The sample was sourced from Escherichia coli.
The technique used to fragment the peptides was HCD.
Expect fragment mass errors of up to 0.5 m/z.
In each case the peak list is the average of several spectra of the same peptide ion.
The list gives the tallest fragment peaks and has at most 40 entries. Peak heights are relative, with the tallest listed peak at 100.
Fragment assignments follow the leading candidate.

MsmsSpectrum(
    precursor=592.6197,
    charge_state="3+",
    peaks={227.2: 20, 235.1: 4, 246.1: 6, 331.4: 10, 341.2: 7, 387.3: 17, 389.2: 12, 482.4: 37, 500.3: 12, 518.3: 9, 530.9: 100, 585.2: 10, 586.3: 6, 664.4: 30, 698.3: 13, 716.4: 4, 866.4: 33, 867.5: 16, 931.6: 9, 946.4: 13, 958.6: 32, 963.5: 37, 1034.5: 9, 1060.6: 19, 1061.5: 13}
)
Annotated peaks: 389.2 -> y3 +VDR, 664.4 -> y5 +FQ, 866.4 -> y7 +SD, 963.5 -> y8 +P, 482.4 -> y8 2+, 1060.6 -> y9 +P, 530.9 -> y9 2+, 387.3 -> b4, 500.3 -> b5 +I, 716.4 -> b7 +SE, 946.4 -> y8-NH3, 698.3 -> b7-H2O, 246.1 -> a3, 867.5 -> y7 isotope, 1061.5 -> y9 isotope
First choice: DGTLISEPPSDFQVDR (confidence 0.90)
Formula: C76H118N20O29; Explained intensity: 76%